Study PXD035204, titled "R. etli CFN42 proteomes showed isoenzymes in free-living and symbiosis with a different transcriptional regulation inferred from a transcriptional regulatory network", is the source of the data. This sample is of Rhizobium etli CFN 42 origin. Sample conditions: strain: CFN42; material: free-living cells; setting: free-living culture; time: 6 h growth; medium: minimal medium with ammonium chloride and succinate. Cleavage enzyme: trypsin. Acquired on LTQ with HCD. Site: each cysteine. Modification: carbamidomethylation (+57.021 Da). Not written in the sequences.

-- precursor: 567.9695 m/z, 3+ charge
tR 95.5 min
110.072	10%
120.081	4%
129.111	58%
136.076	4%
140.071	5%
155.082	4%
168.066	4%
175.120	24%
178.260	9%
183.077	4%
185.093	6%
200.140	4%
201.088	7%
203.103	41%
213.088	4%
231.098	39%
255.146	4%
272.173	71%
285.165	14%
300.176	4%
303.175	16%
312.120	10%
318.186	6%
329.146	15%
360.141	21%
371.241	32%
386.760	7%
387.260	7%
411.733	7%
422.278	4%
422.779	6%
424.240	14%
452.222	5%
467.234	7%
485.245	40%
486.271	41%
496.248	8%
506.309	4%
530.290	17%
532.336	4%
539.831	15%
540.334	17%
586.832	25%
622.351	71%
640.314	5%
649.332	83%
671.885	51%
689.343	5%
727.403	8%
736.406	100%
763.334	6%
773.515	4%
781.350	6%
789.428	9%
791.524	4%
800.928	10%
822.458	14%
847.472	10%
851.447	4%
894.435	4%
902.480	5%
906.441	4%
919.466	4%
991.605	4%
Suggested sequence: TEEVAINRPGEAFLR
Confidence: 99%
Mods: none
Theoretical neutral mass: 1700.8846 Da
Error: +1.2 ppm
Cleavages seen: 9 of 14
Protein match: Type IV secretion system protein (virB11a, Q2K2E2)
Measured neutral mass: 1700.887 Da
Peak annotations:
110.072	10% [?]
120.081	4% [immonium F]
129.111	58% [?]
136.076	4% [?]
140.071	5% [?]
155.082	4% [internal PG]
168.066	4% [?]
175.120	24% [y(1)]
178.260	9% [?]
183.077	4% [internal EA-H2O]
185.093	6% [?]
200.140	4% [?]
201.088	7% [internal EA]
203.103	41% [a(2)]
213.088	4% [b(2)-H2O]
231.098	39% [b(2)]
255.146	4% [?]
272.173	71% [?]
285.165	14% [?]
300.176	4% [?]
303.175	16% [?]
312.120	10% [?]
318.186	6% [?]
329.146	15% [?]
360.141	21% [b(3)]
371.241	32% [?]
386.760	7% [?]
387.260	7% [?]
411.733	7% [?]
422.278	4% [?]
422.779	6% [?]
424.240	14% [?]
452.222	5% [?]
467.234	7% [?]
485.245	40% [?]
486.271	41% [?]
496.248	8% [?]
506.309	4% [y(4)]
530.290	17% [y(9)++]
532.336	4% [?]
539.831	15% [?]
540.334	17% [?]
586.832	25% [y(10)++]
622.351	71% [y(11)++]
640.314	5% [?]
649.332	83% [?]
671.885	51% [y(12)++]
689.343	5% [?]
727.403	8% [y(13)-H2O++]
736.406	100% [y(13)++]
763.334	6% [?]
773.515	4% [?]
781.350	6% [?]
789.428	9% [y(7)]
791.524	4% [?]
800.928	10% [y(14)++]
822.458	14% [?]
847.472	10% [?]
851.447	4% [parent++]
894.435	4% [?]
902.480	5% [?]
906.441	4% [?]
919.466	4% [?]
991.605	4% [?]